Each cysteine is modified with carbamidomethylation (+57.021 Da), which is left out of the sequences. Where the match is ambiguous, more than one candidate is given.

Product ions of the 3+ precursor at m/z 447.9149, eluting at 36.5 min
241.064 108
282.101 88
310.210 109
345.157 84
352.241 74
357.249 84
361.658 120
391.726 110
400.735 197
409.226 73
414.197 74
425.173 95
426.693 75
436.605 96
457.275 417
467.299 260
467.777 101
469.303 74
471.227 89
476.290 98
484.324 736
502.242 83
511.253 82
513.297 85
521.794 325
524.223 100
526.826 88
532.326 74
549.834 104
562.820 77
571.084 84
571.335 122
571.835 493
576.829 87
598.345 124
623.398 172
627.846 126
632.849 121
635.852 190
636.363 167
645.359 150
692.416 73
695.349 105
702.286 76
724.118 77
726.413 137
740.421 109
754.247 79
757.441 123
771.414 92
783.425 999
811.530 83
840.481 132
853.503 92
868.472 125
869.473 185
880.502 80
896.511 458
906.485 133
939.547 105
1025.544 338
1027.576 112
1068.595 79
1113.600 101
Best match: AEVELCRPLVR
Probability correct: 0.99
Chemical formula: C57H100N18O17S | Precursor mass error: -0.4 ppm | Share of listed intensity explained: 43% | Bond coverage: 6 of 10 | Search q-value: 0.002 | Source protein: Alpha-2-macroglobulin-like (LOC115163232, A0A674CID2) | Protein positions: 261-271 | Precursor neutral mass: 1340.723 Da | Order taken from the database: C6-R7, P8-R11
Assigned peaks:
m/z 484.324: y4
m/z 400.735: y6^2+
m/z 457.275: y7^2+
m/z 521.794: y8^2+
m/z 571.335: y9^2+
m/z 635.852: y10^2+
m/z 467.299: y4-NH3
m/z 623.398: y5-NH3
m/z 783.425: y6-NH3
m/z 896.511: y7-NH3
m/z 1025.544: y8-NH3
m/z 562.820: y9-NH3^2+

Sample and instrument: enzyme=trypsin. Measured on timsTOF Pro.